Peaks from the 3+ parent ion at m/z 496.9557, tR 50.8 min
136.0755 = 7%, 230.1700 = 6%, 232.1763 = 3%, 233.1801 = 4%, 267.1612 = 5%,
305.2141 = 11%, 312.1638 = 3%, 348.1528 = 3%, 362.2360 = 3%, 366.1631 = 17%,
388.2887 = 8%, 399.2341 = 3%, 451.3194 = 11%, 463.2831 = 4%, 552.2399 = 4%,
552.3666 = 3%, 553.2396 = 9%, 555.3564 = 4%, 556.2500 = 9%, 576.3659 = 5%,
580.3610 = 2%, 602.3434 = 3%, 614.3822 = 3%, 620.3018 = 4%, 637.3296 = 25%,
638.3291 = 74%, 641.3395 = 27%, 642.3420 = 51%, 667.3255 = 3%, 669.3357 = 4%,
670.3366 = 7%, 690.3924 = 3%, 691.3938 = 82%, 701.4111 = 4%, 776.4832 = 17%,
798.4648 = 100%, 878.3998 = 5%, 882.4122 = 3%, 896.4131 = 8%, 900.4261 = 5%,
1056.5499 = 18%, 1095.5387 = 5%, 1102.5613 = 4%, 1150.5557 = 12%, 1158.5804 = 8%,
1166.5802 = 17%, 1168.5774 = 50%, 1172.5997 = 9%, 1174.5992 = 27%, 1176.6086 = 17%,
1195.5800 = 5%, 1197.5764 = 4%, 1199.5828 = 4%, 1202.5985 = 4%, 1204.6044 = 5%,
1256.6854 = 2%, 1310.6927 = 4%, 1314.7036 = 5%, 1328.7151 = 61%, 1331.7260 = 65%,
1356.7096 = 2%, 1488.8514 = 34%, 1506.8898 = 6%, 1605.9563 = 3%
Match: (tmtpro)-GTLDPVEK(tmtpro) + a sodium ion in place of a proton (+21.982 Da) (site open) (prob. 0.90)
Neutral mass: 1487.845 Da
Labelled peaks: 451.3194 [y1+] | 602.3434 [y2+] | 701.4111 [y3+] | 798.4648 [y4+] | 362.2360 [b1+] | 463.2831 [b2+] | 576.3659 [b3+] | 691.3938 [b4+] | 1488.8514 [parent+] | 348.1528 [internal PVE(na)] | 305.2141 [intact tag]

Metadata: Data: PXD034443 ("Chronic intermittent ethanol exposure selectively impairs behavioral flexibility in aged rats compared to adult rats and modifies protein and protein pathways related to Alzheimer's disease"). organism=Rattus norvegicus. Protein digestion was performed with trypsin. The experiment used Q Exactive HF as its mass spectrometer.